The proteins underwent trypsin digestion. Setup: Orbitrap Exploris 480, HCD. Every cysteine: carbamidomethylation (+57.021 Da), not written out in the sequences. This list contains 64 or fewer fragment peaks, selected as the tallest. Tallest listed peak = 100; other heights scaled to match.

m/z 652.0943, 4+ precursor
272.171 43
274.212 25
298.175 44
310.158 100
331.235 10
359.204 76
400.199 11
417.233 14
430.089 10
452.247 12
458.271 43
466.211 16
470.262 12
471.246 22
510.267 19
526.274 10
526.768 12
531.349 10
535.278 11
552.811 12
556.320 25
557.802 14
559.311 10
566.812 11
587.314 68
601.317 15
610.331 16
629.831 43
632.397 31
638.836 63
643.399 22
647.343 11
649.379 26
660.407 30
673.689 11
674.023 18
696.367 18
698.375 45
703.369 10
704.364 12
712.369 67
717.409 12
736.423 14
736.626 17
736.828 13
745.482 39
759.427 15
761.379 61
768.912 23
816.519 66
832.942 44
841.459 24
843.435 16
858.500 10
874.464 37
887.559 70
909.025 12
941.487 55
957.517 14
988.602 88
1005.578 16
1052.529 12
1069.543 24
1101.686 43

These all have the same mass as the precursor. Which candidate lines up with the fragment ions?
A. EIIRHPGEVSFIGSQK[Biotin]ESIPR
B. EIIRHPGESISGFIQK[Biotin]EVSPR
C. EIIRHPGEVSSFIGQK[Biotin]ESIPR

B

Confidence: 90%
Peak labels: y2 (272.171), y3 (359.204), y4 (458.271), y6(2+) (471.246), b9(2+) (510.267), y7-H2O(2+) (526.274), y7-NH3(2+) (526.768), y7(2+) (535.278), b10-H2O(2+) (557.802), b10(2+) (566.812), y5 (587.314), b11-H2O(2+) (601.317), b11(2+) (610.331), b12-H2O(2+) (629.831), b12(2+) (638.836), b5 (649.379), b16(3+) (673.689), b16(3+) M+1 (674.023), b13-H2O(2+) (703.369), b13(2+) (712.369), b14(2+) (768.912), b15(2+) (832.942), y6 (941.487), y7-NH3 (1052.529), y7 (1069.543)